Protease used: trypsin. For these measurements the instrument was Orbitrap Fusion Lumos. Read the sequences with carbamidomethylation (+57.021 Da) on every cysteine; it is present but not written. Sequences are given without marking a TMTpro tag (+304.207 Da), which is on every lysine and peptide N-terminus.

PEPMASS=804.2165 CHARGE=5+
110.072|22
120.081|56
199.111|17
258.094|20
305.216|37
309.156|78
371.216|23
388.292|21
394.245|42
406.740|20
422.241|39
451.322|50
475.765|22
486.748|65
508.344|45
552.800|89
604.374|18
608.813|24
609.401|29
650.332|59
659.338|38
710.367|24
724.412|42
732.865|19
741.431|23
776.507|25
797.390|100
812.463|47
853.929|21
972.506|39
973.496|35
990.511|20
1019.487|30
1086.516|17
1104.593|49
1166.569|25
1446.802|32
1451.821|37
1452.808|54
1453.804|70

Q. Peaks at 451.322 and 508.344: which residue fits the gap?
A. Gap of 57.022 observed, consistent with residue mass 57.021 for glycine (G).

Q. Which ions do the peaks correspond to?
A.
110.07 imm(H)
120.08 imm(F)
258.09 internal CP
305.22 intact tag
309.16 internal PPN
371.22 b4²⁺
406.74 b5²⁺
422.24 internal IPPN
451.32 y1
475.77 y6²⁺
486.75 b6²⁺
508.34 y2
552.80 y8²⁺
604.37 b3
608.81 b8²⁺
609.40 y3
650.33 b9-H2O²⁺
659.34 b9²⁺
724.41 y4
732.87 b10²⁺
741.43 b4
797.39 b11²⁺
812.46 b5
853.93 b12²⁺
972.51 b6
990.51 y7-NH3
1104.59 y8
1446.80 y11

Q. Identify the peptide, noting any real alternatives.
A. LGEHACPFTFEIPPNLPCSVTLQPGPEDTGK
Probability: 99%

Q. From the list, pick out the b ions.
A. b3, b4, b5, b6, b8, b9, b10, b11 and b12.

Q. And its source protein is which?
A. Beta-arrestin-1 (Arrb1, Q8BWG8), residues 108 to 138.

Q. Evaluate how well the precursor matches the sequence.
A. The m/z should be 804.2135 in theory, so the error is +3.8 ppm.

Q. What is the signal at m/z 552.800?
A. Ion: y8²⁺. m/z: 552.800. Corresponds to the last 8 residues (PGPEDTGK), charge 2+.